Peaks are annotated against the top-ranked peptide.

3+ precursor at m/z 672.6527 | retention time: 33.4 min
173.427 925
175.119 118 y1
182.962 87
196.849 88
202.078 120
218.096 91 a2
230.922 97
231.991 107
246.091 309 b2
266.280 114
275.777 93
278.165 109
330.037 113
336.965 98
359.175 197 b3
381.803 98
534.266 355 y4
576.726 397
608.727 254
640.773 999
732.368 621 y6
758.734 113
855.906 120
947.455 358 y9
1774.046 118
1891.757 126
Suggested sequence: MNILGHM[Oxidation]QQGGTPTPFDR [90%]
Modified residues: oxidation on M7; Calculated monoisotopic mass: 2014.9353 Da; Precursor error: +0.5 ppm; Matched intensity: 33%; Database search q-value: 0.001; Protein's organism: Salmo salar; Neutral mass: 2014.936 Da

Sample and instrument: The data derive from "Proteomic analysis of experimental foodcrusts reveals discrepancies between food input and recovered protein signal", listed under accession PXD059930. Enzyme used for proteolysis: trypsin. Note that the data were acquired on Orbitrap Fusion with HCD fragmentation.